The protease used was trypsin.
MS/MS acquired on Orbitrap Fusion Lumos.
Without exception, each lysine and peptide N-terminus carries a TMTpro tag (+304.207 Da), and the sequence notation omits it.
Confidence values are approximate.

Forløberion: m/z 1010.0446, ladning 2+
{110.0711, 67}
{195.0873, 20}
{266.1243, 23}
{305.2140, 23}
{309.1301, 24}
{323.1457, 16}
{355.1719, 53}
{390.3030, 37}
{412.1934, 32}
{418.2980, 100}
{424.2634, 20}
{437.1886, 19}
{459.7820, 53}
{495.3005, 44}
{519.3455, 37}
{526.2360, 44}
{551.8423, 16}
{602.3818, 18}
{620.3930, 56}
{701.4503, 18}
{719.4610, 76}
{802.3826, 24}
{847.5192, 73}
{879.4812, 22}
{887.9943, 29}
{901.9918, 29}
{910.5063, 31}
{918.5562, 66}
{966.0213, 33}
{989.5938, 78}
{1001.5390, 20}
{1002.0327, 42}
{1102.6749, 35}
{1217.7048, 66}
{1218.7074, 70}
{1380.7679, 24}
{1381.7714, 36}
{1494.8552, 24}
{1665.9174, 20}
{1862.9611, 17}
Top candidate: ITTVQAAIDYINGHQA, near certain, 99%
Monoisotopic mass: 2018.0757 Da
Precursor mass error: -0.5 ppm
Intensity explained: 78%
Backbone bonds with an ion: 13 of 15
Observed mass: 2018.075 Da
Order not shown by the fragments: H14-A16
Fragment matches:
{110.0711, 67} H immonium
{195.0873, 20} internal GH
{266.1243, 23} internal HQ
{305.2140, 23} cleaved tag
{309.1301, 24} internal NGH
{323.1457, 16} internal GHQ
{355.1719, 53} y3
{390.3030, 37} a1
{412.1934, 32} y4
{418.2980, 100} b1
{424.2634, 20} ?
{437.1886, 19} internal NGHQ
{459.7820, 53} ?
{495.3005, 44} ?
{519.3455, 37} b2
{526.2360, 44} y5
{551.8423, 16} ?
{602.3818, 18} b3-H2O
{620.3930, 56} b3
{701.4503, 18} b4-H2O
{719.4610, 76} b4
{802.3826, 24} y7
{847.5192, 73} b5
{879.4812, 22} ?
{887.9943, 29} ?
{901.9918, 29} ?
{910.5063, 31} ?
{918.5562, 66} b6
{966.0213, 33} ?
{989.5938, 78} b7
{1001.5390, 20} prec-NH3++
{1002.0327, 42} prec-NH3++ isotope
{1102.6749, 35} b8
{1217.7048, 66} b9
{1218.7074, 70} b9 isotope
{1380.7679, 24} b10
{1381.7714, 36} b10 isotope
{1494.8552, 24} ?
{1665.9174, 20} ?
{1862.9611, 17} ?